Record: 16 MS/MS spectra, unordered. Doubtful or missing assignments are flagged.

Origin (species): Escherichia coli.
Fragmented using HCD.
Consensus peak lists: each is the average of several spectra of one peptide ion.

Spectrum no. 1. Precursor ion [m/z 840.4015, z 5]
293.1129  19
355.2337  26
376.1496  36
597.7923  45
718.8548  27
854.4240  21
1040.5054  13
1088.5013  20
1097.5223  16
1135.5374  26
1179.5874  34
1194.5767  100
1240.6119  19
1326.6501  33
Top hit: MPDGREVTTTPLAADDWKGVEPIYETMPGWSESTFGVK 60%; anything else 40%
Marked peaks:
mz,ion
1194.58,y11
597.79,y11^2
1135.54,b21^2
854.42,y8
1088.50,b10
293.11,internal-YE
1240.61,b23^2
1097.52,y10
1040.51,y9

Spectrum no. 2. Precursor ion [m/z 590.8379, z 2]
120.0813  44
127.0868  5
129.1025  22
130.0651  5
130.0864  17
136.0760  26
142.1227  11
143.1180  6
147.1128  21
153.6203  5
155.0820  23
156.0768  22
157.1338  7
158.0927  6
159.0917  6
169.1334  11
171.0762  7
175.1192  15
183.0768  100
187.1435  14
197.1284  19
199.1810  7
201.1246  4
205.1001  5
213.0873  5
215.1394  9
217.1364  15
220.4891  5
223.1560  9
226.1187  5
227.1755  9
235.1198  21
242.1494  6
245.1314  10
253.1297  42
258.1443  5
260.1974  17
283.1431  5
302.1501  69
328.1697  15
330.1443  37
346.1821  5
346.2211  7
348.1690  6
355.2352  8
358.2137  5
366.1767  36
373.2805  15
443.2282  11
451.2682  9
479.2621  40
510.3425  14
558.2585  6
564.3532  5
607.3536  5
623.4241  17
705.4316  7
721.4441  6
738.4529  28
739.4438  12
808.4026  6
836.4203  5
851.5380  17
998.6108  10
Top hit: NNTDLIHLIK 75%; NNTLDIHLIK 25%
Marked peaks under the best match:
mz,ion
302.15,a3
479.26,internal-DLIH
330.14,b3
129.10,y1-H2O
147.11,y1
851.54,y7
130.09,y1-NH3
623.42,y5
260.20,y2
373.28,y3
510.34,y4
808.40,b7
558.26,b5

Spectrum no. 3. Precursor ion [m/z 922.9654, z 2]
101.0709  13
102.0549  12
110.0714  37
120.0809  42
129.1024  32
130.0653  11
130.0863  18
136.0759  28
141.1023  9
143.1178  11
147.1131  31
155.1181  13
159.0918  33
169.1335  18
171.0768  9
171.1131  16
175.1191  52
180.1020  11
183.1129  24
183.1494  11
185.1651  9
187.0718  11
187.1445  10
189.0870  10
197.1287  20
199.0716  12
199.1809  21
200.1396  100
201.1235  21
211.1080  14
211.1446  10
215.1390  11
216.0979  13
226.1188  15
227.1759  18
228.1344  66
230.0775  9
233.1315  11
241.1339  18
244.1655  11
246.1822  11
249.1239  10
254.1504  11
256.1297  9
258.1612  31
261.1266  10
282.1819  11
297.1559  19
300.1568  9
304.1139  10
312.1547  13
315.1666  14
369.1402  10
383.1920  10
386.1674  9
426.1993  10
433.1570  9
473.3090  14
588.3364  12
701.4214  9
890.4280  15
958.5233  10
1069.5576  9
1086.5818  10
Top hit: NLSESEVQEQLDNLVK 99%
Order not shown by the fragments: N1-L2, E4-V7, E9-Q10, N13-L14
Marked peaks:
mz,ion
200.14,a2
228.13,b2
129.10,y1-H2O
147.11,y1
297.16,b3-H2O
130.09,y1-NH3
473.31,y4
211.11,b2-NH3
315.17,b3
101.07,imm Q
588.34,y5
102.05,imm E
246.18,y2
958.52,y8
1086.58,y9
426.20,b4-H2O
304.11,internal-SES
386.17,internal-QEQ
1069.56,y9-NH3
701.42,y6
433.16,internal-SESE

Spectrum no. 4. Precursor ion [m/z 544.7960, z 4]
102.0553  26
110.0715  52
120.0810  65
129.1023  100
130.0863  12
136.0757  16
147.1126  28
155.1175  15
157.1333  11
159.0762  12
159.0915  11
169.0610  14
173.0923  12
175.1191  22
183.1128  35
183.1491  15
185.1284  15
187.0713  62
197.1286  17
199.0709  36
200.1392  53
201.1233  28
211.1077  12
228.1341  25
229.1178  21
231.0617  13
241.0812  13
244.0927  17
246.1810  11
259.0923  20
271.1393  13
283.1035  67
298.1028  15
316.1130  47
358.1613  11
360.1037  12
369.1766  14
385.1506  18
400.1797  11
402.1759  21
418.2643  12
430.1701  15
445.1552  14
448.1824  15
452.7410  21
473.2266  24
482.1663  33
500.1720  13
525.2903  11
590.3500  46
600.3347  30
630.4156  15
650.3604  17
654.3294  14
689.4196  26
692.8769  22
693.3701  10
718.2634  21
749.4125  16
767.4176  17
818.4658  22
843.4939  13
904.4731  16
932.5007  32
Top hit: N(deam)LAELHIGQPVVHLEHGVGR 90%
Order not shown by the fragments: N1-L2, A3-H6, G8-Q9, P10-V12, H16-G19
Marked peaks:
mz,ion
110.07,imm H
600.33,y11^2
201.12,a2
102.06,imm E
175.12,y1
692.88,y13^2
452.74,y8^2
229.12,b2
767.42,y7
749.41,y14^2
904.47,y8
654.33,y6
211.11,b2-H2O
525.29,y5
693.37,y13^2 M+1

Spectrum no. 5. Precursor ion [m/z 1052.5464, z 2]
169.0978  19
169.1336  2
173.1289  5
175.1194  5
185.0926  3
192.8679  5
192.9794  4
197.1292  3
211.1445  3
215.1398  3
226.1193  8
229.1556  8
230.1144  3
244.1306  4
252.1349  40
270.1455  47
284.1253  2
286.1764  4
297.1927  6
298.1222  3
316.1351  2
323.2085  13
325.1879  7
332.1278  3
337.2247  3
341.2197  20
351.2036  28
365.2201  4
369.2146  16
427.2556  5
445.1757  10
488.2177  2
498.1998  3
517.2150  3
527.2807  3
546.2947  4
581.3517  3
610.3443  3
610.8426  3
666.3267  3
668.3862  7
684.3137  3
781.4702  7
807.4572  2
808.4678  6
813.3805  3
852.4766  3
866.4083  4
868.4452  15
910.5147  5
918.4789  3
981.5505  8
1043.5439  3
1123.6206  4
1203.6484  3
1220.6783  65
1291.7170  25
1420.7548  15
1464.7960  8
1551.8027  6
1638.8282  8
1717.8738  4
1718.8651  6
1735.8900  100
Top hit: PATVPSMEAPAAAEISGHIVR 99%
Order not shown by the fragments: P1-A2, G17-V20
Marked peaks:
mz,ion
1735.89,y17
1220.68,y12
270.15,b3
252.13,b3-H2O
351.20,b4-H2O
1291.72,y13
341.22,a4
169.10,b2
369.21,b4
1420.75,y14
868.45,y17^2
445.18,internal-PSME
981.55,y9
1638.83,y16
781.47,y7
668.39,y6
1718.87,y17-NH3
1551.80,y15
910.51,y8
175.12,y1
1123.62,y11
866.41,b9-H2O
610.84,y12^2
581.35,y5
185.09,internal-PS
1043.54,precursor-H2O^2
298.12,internal-PSM-H2O
332.13,internal-MEA
197.13,internal-VP
666.33,b7-H2O
813.38,b8
1203.65,y12-NH3
316.14,internal-PSM
169.13,internal-VP-CO

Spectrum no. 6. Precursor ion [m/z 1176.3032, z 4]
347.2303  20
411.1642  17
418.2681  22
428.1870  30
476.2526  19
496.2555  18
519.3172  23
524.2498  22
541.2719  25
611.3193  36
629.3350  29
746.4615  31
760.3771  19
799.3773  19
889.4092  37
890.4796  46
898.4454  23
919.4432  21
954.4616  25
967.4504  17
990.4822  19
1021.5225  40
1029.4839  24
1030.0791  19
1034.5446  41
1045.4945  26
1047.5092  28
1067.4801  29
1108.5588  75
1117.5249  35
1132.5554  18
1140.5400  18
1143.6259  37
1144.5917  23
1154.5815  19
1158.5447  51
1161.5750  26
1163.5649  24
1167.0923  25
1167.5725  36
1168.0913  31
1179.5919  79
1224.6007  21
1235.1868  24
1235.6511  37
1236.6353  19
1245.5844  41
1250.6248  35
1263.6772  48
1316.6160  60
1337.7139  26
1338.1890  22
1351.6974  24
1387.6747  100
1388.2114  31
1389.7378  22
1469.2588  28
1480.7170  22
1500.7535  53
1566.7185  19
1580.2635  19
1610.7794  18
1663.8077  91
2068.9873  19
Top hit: NGANAIYSGASEIATGNN(deam)DLSSRTEQQAASLEETAASMEQ(deam)LTATVK 45%; NGANAIYSGASEIATGN(deam)NDLSSRTEQQAASLEETAASMEQ(deam)LTATVK 45%
Marked peaks under the best match:
mz,ion
1179.59,y11
1108.56,y10
890.48,y8
1021.52,y9
1250.62,y12
428.19,b5
1161.58,y11-H2O
541.27,b6
1351.70,y13
519.32,y5
418.27,y4
524.25,b6-NH3
1480.72,y14
919.44,b10
347.23,y3
411.16,b5-NH3

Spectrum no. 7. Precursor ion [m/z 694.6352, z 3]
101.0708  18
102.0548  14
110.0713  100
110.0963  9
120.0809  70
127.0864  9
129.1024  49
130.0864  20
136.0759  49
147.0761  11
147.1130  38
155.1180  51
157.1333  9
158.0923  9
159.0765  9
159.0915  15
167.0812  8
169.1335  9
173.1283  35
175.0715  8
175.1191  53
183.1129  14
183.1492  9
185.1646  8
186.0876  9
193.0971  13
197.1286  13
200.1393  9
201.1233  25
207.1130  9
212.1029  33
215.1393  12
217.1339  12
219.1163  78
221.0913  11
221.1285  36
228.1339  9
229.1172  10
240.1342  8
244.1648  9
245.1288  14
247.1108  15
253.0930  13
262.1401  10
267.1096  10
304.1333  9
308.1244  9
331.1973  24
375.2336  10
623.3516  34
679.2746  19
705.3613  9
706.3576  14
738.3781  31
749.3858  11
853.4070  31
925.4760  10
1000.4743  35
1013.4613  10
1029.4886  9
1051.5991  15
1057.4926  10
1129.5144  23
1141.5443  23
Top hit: M(ox)VGYSFDHEFN(deam)DTFTVR 99%
Order not shown by the fragments: M1-V2, Y4-H8, T13-F14, T15-V16
Marked peaks:
mz,ion
110.07,imm H
219.12,a2
120.08,imm F
175.12,y1
136.08,imm Y
173.13,internal-TV-CO
1000.47,y8
623.35,y5
738.38,y6
853.41,y7
201.12,internal-TV
1129.51,y9
247.11,b2
102.05,imm E
183.11,b2-CH4SO
193.10,internal-GY-CO
253.09,internal-DH
221.09,internal-GY
267.11,internal-HE
375.23,y3
158.09,y1-NH3
308.12,internal-GYS
304.13,b3
240.13,b3-CH4SO

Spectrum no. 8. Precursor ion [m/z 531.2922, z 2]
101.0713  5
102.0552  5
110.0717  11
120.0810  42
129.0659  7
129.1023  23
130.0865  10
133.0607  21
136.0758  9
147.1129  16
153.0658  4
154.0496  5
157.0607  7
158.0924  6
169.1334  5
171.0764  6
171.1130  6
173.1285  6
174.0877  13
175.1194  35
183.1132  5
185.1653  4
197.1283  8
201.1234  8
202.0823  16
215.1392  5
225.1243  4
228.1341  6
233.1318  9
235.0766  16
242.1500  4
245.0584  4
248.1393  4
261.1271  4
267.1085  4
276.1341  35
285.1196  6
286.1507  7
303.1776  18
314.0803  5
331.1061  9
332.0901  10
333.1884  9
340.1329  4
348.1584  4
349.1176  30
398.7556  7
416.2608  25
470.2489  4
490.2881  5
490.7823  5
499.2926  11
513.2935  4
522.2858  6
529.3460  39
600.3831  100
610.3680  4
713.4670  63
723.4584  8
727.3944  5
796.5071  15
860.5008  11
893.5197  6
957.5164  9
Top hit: NSM(ox)IALIQR 99%
Order not shown by the fragments: N1-S2
Marked peaks:
mz,ion
600.38,y5
713.47,y6
529.35,y4
175.12,y1
349.12,b3
416.26,y3
303.18,y2
235.08,internal-SM(ox)
202.08,b2
796.51,y7-CH4SO
174.09,a2
860.50,y7
499.29,precursor-CH4SO^2
332.09,b3-NH3
233.13,internal-M(ox)I-CO
331.11,b3-H2O
286.15,y2-NH3
285.12,b3-CH4SO
522.29,precursor-H2O^2
158.09,y1-NH3
101.07,imm Q
242.15,internal-IQ
261.13,internal-M(ox)I
348.16,internal-SM(ox)I

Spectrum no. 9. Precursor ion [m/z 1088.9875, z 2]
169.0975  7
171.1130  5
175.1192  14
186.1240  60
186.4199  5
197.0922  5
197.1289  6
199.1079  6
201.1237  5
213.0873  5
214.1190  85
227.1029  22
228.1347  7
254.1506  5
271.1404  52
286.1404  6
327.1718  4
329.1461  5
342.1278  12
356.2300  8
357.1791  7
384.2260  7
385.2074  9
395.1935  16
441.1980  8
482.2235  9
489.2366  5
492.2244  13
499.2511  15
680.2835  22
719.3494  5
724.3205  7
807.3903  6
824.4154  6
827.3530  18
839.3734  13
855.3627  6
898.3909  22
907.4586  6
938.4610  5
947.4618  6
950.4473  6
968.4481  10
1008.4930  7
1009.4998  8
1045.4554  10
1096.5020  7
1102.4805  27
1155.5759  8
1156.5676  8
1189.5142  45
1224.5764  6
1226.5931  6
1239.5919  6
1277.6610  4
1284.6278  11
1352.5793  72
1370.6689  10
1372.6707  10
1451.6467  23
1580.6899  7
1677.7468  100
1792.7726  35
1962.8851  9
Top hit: N(deam)VGIDPEVYSGFAFGMGMER 99%
Order not shown by the fragments: N1-V2, G3-I4, G15-M16, G17-E19
Marked peaks:
mz,ion
1677.75,y15
1352.58,y12
1189.51,y11
1792.77,y16
1102.48,y10
1451.65,y13
227.10,internal-PE
680.28,y6
898.39,y8
827.35,y7
175.12,y1
492.22,y4
839.37,y15^2
342.13,internal-DPE
1045.46,y9
385.21,b4
482.22,b5-H2O
1962.89,y18
441.20,internal-DPEV
1580.69,y14
807.39,b8-H2O
199.11,internal-PE-CO
286.14,internal-GID
489.24,internal-PEVY
197.09,b2-H2O
171.11,internal-GI
213.09,internal-DP

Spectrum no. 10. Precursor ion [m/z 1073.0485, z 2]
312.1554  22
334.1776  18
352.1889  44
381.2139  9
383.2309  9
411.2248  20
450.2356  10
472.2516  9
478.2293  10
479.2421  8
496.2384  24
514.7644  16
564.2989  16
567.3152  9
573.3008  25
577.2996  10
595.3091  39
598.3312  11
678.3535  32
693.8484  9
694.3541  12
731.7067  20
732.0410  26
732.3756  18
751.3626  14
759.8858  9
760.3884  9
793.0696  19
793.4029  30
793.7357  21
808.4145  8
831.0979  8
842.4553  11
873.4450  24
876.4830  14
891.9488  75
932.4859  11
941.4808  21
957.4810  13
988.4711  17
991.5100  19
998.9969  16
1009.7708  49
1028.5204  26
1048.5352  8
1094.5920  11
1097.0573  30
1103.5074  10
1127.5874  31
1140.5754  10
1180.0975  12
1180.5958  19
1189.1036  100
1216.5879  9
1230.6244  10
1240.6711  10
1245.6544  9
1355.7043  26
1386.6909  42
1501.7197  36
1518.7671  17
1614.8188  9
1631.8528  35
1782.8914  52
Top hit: NKGVQAMLDAVIDYLPSPVD 90%
Order not shown by the fragments: N1-A6, M7-L8, P16-D20
Marked peaks:
mz,ion
1631.85,b15
678.35,b13^2
1127.59,b11
1028.52,b10
1355.70,b13
496.24,y5-H2O
312.16,y3-H2O
1518.77,b14
564.30,b11^2
514.76,b10^2
957.48,b9
598.33,b6
842.46,b8
1240.67,b12
1614.82,b15-NH3
760.39,b14^2 M+1
381.21,internal-PSPV
759.89,b14^2

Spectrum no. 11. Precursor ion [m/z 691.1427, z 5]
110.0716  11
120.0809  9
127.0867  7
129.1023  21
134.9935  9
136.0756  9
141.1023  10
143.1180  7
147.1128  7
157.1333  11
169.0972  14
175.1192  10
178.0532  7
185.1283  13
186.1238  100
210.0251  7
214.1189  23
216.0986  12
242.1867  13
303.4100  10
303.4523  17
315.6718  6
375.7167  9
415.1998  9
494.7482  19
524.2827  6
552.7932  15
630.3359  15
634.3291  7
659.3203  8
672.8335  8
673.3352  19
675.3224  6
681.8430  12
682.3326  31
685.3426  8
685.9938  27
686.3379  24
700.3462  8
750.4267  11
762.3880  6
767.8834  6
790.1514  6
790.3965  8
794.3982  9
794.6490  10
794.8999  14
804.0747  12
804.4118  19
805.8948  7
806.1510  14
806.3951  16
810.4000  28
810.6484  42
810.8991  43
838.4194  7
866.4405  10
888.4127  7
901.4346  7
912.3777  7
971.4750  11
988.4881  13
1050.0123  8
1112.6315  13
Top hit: NVGDDLNEGKPTLPLLHAM(ox)HHGTPEQAQM(ox)IR 90%
Order not shown by the fragments: N1-V2, G3-K10, P11-L13, P14-L16, H17-T23, P24-E25, A27-I30
Marked peaks:
mz,ion
186.12,a2
214.12,b2
804.41,y21^3 M+1
494.75,y8^2
988.49,y8
804.07,y21^3
110.07,imm H
175.12,y1
700.35,y18^3
1050.01,y18^2
888.41,y15^2
634.33,y5
762.39,y6

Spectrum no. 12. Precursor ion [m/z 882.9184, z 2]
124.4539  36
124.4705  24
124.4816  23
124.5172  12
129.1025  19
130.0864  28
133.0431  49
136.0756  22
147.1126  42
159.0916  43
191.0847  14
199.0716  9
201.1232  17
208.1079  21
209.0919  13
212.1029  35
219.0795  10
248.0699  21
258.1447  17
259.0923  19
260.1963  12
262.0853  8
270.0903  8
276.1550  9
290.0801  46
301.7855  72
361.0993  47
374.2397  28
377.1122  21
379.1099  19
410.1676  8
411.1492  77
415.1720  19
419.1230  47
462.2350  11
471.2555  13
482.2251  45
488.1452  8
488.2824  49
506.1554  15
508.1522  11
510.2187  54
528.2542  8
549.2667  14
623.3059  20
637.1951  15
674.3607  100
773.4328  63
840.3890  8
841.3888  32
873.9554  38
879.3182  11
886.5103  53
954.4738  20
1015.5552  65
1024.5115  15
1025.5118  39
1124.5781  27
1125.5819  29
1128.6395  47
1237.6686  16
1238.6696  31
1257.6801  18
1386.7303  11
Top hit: MSC(cam)EELEIVWNNIK 99%
Order not shown by the fragments: M1-S2
Marked peaks:
mz,ion
674.36,y5
1015.56,y8
773.43,y6
886.51,y7
488.28,y4
133.04,imm C(cam)
361.10,b3-H2O
1128.64,y9
419.12,internal-C(cam)EE
159.09,imm W
147.11,y1
130.09,y1-NH3
374.24,y3
377.11,internal-SC(cam)E
129.10,y1-H2O
415.17,internal-WNN
379.11,b3
1257.68,y10
637.20,b5
506.16,internal-SC(cam)EE
191.08,a2
471.26,y4-NH3
260.20,y2
1386.73,y11
508.15,b4
879.32,b7
219.08,b2
528.25,internal-WNNI

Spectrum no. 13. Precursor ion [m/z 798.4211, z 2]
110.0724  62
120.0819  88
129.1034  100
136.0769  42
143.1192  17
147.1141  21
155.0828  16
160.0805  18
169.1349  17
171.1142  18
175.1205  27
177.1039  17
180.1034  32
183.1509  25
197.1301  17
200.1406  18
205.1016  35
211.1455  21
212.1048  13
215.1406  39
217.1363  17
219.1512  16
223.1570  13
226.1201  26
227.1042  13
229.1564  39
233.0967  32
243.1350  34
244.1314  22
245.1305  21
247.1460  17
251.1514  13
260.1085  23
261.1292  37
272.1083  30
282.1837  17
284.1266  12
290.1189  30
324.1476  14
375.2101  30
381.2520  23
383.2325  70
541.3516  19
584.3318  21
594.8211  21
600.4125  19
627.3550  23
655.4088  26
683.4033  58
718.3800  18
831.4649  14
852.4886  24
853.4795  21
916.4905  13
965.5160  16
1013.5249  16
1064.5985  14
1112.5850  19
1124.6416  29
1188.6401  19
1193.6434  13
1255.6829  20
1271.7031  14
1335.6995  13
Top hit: MTGLESYDVKINLI 90%
Order not shown by the fragments: M1-T2, S6-V9, K10-I14
Marked peaks:
mz,ion
136.08,imm Y
205.10,a2
233.10,b2
272.11,b3-H2O
290.12,b3
600.41,y5
1064.60,y9
1193.64,y10

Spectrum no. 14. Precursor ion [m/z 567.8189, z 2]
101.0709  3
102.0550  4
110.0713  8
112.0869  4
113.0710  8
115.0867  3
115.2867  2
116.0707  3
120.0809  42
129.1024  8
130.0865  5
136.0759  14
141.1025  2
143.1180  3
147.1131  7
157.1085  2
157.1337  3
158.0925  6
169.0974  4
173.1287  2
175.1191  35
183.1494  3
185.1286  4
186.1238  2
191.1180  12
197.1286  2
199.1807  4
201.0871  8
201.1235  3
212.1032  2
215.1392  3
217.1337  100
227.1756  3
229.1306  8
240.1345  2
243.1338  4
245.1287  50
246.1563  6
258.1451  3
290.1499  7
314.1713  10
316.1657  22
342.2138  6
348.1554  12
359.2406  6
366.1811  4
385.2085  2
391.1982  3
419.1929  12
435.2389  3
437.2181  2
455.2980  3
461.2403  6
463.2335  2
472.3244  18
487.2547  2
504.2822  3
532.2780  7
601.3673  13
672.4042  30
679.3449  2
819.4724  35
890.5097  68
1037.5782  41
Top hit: PFAFAELLAR 99%
Order not shown by the fragments: none
Marked peaks:
mz,ion
217.13,a2
890.51,y8
245.13,b2
120.08,imm F
1037.58,y9
819.47,y7
175.12,y1
672.40,y6
316.17,b3
472.32,y4
601.37,y5
419.19,internal-AFAE
348.16,internal-FAE
314.17,internal-AEL
229.13,y2-NH3
201.09,internal-AE
290.15,internal-AFA
342.21,y3-NH3
158.09,y1-NH3
246.16,y2
461.24,internal-FAEL
359.24,y3
243.13,internal-EL
102.06,imm E
199.18,internal-LL-CO
366.18,internal-FAF
112.09,imm R-NH3
185.13,internal-LA
227.18,internal-LL
215.14,internal-EL-CO
157.13,internal-LA-CO
455.30,y4-NH3
435.24,a4
437.22,internal-FAFA
463.23,b4
157.11,y1-H2O

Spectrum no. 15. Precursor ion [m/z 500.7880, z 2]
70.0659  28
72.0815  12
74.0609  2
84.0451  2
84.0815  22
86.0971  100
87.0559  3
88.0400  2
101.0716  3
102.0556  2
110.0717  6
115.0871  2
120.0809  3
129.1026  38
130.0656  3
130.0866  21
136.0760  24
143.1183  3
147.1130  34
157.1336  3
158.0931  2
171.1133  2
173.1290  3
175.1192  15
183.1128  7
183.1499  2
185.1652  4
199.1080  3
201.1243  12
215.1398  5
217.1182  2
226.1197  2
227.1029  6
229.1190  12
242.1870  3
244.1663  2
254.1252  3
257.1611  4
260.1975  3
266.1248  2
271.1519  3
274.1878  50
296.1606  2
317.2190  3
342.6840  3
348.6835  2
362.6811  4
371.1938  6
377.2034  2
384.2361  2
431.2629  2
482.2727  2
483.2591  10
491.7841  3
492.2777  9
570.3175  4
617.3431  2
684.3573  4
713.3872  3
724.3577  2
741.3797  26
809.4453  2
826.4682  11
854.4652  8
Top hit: NRLWNGIK 99%
Order not shown by the fragments: N1-R2
Marked peaks:
mz,ion
86.10,imm L/I
129.10,y1-H2O
147.11,y1
741.38,b6
84.08,imm K-NH3
130.09,y1-NH3
826.47,a7
492.28,precursor-NH3^2
854.47,b7
371.19,b6^2
684.36,b5
362.68,b6-NH3^2
570.32,b4
491.78,precursor-H2O^2
254.13,b2-NH3
713.39,a6
271.15,b2
143.12,internal-GI-CO
87.06,a1
260.20,y2
317.22,y3
342.68,b5^2
242.19,y2-H2O
724.36,b6-NH3
171.11,internal-GI
617.34,y5
384.24,b3
431.26,y4

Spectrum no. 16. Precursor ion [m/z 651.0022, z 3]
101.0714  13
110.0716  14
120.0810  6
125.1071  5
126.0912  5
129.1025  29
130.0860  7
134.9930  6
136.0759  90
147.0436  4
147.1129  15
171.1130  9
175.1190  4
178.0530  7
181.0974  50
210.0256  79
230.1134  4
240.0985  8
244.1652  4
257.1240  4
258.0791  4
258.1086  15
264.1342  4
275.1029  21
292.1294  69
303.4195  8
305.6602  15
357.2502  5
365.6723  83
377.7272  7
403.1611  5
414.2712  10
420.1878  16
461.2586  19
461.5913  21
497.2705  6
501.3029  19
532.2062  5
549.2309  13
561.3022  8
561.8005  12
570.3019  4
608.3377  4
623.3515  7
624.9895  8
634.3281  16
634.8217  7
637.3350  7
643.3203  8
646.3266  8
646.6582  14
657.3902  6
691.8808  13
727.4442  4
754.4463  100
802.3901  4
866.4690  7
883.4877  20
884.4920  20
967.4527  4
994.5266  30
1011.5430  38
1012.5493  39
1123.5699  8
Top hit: NTFSAKYQQEPGVSGPLK 99%
Order not shown by the fragments: N1-Y7, G12-V13, P16-L17
Marked peaks:
mz,ion
754.45,y8
136.08,imm Y
1012.55,y10 M+1
1011.54,y10
994.53,y10-NH3
129.10,y1-H2O
884.49,y9 M+1
883.49,y9
501.30,y5
420.19,internal-YQQ
147.11,y1
549.23,internal-YQQE
101.07,imm Q
414.27,y4
561.30,y11-H2O^2
643.32,y12-NH3^2
130.09,y1-NH3
377.73,y8^2
866.47,y9-NH3
497.27,y10-H2O^2
120.08,imm F
657.39,y7
357.25,y3
570.30,y11^2